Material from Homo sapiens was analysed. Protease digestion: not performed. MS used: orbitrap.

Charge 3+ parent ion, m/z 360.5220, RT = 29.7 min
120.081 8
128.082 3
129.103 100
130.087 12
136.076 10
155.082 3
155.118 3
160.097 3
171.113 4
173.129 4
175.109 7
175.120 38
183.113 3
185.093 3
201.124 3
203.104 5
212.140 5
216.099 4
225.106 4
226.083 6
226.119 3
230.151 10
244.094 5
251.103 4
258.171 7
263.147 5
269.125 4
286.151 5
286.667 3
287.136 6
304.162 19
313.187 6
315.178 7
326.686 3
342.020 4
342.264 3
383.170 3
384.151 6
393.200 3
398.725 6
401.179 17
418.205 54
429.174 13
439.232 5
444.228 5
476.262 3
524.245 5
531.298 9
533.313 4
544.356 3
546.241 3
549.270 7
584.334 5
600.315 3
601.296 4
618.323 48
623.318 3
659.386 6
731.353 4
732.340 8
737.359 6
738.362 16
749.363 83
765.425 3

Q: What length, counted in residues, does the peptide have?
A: The peptide has 9 residues.

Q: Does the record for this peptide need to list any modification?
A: No, nothing to report.

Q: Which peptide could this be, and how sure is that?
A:
- TTKMSLNER (99%)

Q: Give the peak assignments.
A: 173.129 = internal SL-CO | 175.109 = a2 | 175.120 = y1 | 183.113 = internal SL-H2O | 185.093 = b2-H2O | 201.124 = internal SL | 203.104 = b2 | 212.140 = internal TK-H2O | 216.099 = internal NE-CO | 226.083 = internal NE-H2O | 230.151 = internal TK | 244.094 = internal NE | 286.151 = y2-H2O | 287.136 = y2-NH3 | 304.162 = y2 | 313.187 = b3-H2O | 401.179 = y3-NH3 | 418.205 = y3 | 439.232 = y7(2+) | 444.228 = b4-H2O | 549.270 = b5 | 600.315 = y5-H2O | 601.296 = y5-NH3 | 618.323 = y5 | 731.353 = y6-H2O | 732.340 = y6-NH3 | 749.363 = y6

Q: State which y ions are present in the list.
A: y1, y2, y3, y5, y6 and y7.

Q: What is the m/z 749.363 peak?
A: Peak at m/z 749.363, assigned y6: the last 6 residues (MSLNER), charge 1+.